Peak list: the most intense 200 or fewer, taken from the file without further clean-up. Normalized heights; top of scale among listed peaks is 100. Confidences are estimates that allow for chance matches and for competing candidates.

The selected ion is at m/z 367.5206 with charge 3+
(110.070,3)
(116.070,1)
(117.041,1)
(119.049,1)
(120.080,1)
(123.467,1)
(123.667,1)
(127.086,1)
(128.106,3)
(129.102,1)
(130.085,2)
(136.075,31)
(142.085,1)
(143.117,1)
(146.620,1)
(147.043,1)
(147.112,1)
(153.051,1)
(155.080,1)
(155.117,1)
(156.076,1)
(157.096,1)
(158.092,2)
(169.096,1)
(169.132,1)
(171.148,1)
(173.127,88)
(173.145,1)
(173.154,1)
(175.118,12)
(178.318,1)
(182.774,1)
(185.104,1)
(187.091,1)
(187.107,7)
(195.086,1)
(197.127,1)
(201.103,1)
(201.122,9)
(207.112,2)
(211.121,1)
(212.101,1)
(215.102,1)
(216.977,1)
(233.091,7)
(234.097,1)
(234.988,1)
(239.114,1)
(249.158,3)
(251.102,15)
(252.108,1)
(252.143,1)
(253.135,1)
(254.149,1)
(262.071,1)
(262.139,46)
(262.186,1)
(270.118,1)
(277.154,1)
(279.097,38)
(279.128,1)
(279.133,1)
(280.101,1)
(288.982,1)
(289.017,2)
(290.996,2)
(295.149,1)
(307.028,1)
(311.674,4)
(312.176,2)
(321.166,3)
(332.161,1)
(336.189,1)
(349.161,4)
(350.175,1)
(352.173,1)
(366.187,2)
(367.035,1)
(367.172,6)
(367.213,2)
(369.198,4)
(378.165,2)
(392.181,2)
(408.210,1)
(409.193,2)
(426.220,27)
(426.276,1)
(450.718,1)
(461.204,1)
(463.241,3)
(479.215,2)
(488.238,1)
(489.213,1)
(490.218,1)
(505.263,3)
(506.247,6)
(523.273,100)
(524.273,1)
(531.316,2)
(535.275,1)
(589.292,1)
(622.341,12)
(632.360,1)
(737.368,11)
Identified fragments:
| m/z | ion |
|---|---|
| 175.118 | y1 |
| 369.198 | y3 |
| 185.104 | y3++ |
| 426.220 | y4 |
| 523.273 | y5 |
| 262.139 | y5++ |
| 622.341 | y6 |
| 311.674 | y6++ |
| 737.368 | y7 |
| 450.718 | y8++ |
| 201.122 | b2 |
| 479.215 | b4 |
| 158.092 | y1-NH3 |
| 295.149 | y2-NH3 |
| 352.173 | y3-NH3 |
| 408.210 | y4-H2O |
| 409.193 | y4-NH3 |
| 506.247 | y5-NH3 |
| 461.204 | b4-H2O |
| 173.127 | a2 |
| 336.189 | a3 |
| 127.086 | int. PG-CO |
| 155.080 | int. PG |
| 169.132 | int. VP-CO |
| 187.107 | int. DV-CO |
| 195.086 | int. GH |
| 197.127 | int. VP |
| 212.101 | int. PGG |
| 215.102 | int. DV |
| 249.158 | int. LY-CO |
| 251.102 | int. YD-CO |
| 252.108 | int. GGH |
| 254.149 | int. VPG |
| 277.154 | int. LY |
| 279.097 | int. YD |
| 349.161 | int. PGGH |
| 378.165 | int. YDV |
| 392.181 | int. LYD |
| 110.070 | imm H |
| 136.075 | imm Y |
| 280.101 | int. YD isotope |
| 312.176 | y6++ isotope |
| 524.273 | y5 isotope |
Possible peptides:
* SLYDVPGGHR (confident)
Modified residues: none
Elemental formula: C48H73N15O15
Error: -1.0 ppm
Matched intensity: 86%
Observed mass: 1099.540 Da
Residues the ladder does not order: S1-L2, G8-H9

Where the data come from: The study covers Yarrowia lipolytica and Rhodotorula toruloides. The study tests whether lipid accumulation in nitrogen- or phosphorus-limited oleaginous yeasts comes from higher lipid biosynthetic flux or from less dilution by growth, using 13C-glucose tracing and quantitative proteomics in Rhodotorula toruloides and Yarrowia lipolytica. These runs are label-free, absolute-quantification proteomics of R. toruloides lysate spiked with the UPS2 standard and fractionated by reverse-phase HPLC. The sample: strain: IFO0880; material: cells; method: label-free data-dependent acquisition, Orbitrap Fusion Lumos. The digest was prepared with trypsin. Precursors were fragmented using HCD.